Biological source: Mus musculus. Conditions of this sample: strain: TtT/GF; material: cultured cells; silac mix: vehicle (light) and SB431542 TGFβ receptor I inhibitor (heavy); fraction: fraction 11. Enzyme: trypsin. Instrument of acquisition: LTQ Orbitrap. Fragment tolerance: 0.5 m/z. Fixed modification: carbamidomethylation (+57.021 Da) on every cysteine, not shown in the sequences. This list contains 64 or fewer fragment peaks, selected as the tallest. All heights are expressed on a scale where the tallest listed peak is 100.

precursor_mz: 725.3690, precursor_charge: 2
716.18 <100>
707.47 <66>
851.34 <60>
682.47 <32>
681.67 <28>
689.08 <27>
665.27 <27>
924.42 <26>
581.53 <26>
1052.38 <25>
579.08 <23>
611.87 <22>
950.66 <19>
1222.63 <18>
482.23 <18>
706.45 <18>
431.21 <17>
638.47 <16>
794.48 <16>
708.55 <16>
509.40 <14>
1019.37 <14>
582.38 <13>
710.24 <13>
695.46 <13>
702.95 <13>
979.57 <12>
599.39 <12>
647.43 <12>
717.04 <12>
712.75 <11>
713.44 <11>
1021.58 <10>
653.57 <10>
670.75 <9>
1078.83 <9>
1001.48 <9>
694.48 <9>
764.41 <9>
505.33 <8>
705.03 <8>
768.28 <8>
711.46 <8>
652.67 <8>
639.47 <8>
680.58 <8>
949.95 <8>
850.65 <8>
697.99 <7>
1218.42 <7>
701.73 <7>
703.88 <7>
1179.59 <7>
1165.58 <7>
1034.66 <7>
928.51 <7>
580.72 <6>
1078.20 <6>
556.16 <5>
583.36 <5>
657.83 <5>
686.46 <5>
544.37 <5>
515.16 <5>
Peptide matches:
#1 GVNTGAVGSYIYDK(+6) (99%)
Modified residues: a heavy SILAC label on K14
Elemental formula: C58[13C]6H98N16O22
Mass error: -0.6 ppm
Intensity explained: 41%
Organism: Mus musculus
Order taken from the database: G1-V2, T4-G5, Y12-K14
Peak assignments:
  431.21 y3
  544.37 y4
  707.47 y5
  794.48 y6
  851.34 y7
  950.66 y8
  1021.58 y9
  1179.59 y11
  647.43 y12(2+)
  599.39 b7
  1019.37 b11
  482.23 b6-18
  1001.48 b11-18
  1165.58 b12-17
  638.47 b8-18 or y12-18(2+)
  716.18 precursor-18(2+)
  708.55 y5 isotope